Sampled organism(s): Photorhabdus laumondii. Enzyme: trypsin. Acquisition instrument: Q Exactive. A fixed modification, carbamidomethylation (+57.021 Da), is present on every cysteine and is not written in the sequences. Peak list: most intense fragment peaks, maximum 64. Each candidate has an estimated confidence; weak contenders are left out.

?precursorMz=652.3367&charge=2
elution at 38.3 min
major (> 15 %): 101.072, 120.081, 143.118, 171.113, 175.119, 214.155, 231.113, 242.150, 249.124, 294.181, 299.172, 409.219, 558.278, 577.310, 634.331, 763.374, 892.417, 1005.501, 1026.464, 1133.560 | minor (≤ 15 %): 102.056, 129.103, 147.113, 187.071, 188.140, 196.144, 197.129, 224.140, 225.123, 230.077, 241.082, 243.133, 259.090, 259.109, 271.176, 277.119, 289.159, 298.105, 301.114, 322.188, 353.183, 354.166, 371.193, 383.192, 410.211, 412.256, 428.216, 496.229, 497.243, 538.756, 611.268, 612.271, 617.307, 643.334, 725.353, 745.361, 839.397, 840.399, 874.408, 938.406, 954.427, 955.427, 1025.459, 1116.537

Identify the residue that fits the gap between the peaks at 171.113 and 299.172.
Taking the difference yields 128.059, in agreement with glutamine (Q), residue mass 128.059.

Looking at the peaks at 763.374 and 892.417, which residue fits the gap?
Subtraction gives 129.043, which matches the residue mass of glutamate (E) (129.043).

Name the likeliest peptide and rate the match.
GIQLEEGPASFR (0.99)

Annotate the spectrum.
175.12 = y1 +R, 322.19 = y2 +F, 409.22 = y3 +S, 577.31 = y5 +PA, 634.33 = y6 +G, 763.37 = y7 +E, 892.42 = y8 +E, 1005.50 = y9 +L, 1133.56 = y10 +Q, 171.11 = b2 +GI, 299.17 = b3 +Q, 412.26 = b4 +L, 617.31 = y6-NH3, 745.36 = y7-H2O, 874.41 = y8-H2O, 1116.54 = y10-NH3, 558.28 = y10-H2O^2+, 143.12 = a2, 271.18 = a3, 643.33 = p-H2O^2+, 187.07 = internal EG, 214.16 = internal IQ-CO, 225.12 = internal LE-H2O, 241.08 = internal EE-H2O, 242.15 = internal IQ, 243.13 = internal LE, 259.09 = internal EE, 353.18 = internal QLE-H2O, 371.19 = internal QLE, 101.07 = immonium Q, 102.06 = immonium E, 120.08 = immonium F